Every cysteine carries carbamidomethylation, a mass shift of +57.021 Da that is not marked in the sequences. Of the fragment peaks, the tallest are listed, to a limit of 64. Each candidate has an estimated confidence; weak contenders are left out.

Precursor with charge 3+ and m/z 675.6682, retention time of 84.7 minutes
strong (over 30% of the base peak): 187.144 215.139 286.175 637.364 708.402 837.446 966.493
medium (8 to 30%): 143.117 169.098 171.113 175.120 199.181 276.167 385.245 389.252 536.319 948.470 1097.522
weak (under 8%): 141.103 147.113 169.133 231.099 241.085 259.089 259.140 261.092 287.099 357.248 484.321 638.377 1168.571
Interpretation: TIAVVGGGDSAMEEATFLTR - 99%
Theoretical neutral mass: 2023.9885 Da; Precursor mass error: -2.8 ppm; Measured neutral mass: 2023.983 Da; Residues the ladder does not order: T1-I2, G6-S10
Peaks accounted for: {"175.12": "y1", "276.17": "y2", "389.25": "y3", "536.32": "y4", "637.36": "y5", "708.40": "y6", "837.45": "y7", "966.49": "y8", "1097.52": "y9", "1168.57": "y10", "215.14": "b2", "286.18": "b3", "385.25": "b4", "484.32": "b5", "259.14": "y2-NH3", "948.47": "y8-H2O", "187.14": "a2", "357.25": "a4", "143.12": "int. AV-CO", "171.11": "int. AV", "261.09": "int. ME", "287.10": "int. GGGD"}

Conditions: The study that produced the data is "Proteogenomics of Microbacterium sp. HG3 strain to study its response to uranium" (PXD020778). The sample was taken from Microbacterium sp. The study examines the proteome of Microbacterium sp. HG3 exposed to 10 µM uranyl nitrate compared with unexposed control cultures. Samples were taken 30 min, 4 h and 24 h after exposure, and spectra were searched against a protein database derived from the strain's complete genome. Conditions of this sample: strain: HG3. Digestion: trypsin. Mass spectrometer: Q Exactive HF.